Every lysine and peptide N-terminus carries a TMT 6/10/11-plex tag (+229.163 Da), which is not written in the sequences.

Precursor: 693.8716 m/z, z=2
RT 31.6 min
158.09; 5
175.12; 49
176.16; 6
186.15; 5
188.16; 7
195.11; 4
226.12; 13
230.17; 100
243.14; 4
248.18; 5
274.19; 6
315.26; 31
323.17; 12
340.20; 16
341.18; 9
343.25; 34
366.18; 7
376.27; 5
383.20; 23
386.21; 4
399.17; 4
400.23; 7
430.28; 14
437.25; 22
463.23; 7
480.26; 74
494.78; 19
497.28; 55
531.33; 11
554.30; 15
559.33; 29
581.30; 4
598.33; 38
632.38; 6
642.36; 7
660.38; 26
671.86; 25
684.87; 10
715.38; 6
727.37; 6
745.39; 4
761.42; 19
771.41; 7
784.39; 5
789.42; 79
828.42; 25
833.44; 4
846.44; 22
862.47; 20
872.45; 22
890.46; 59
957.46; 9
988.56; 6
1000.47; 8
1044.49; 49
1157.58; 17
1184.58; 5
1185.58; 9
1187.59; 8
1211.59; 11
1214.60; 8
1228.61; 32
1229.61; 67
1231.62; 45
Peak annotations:
175.12	y1 +R
400.23	y3 +PQ
497.28	y4 +P
598.33	y5 +T
727.37	y6 +E
828.42	y7 +T
957.46	y8 +E
1044.49	y9 +S
343.25	b1 +L
430.28	b2 +S
559.33	b3 +E
660.38	b4 +T
789.42	b5 +E
890.46	b6 +T
158.09	y1-17
383.20	y3-17
480.26	y4-17
581.30	y5-17
642.36	b4-18
771.41	b5-18
872.45	b6-18
315.26	a1
531.33	a3
632.38	a4
761.42	a5
862.47	a6
684.87	precursor-18^2
195.11	internal-PP
226.12	internal-PQ
323.17	internal-PPQ
230.17	tag ion
ID: LSETETPPQR (very high)
Modifications: only the fixed ones
Bonds covered: 8 of 9

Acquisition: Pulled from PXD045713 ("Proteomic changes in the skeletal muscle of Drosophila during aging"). Sample organism: Drosophila melanogaster. Recorded for this sample: run type: fraction series; strain: w1118; material: thorax (skeletal muscle), male; mixed conditions: age 1 week and 8 weeks; fraction: 3. Peptides were produced with trypsin as the protease. Instrument = Orbitrap Fusion; fragmentation = HCD.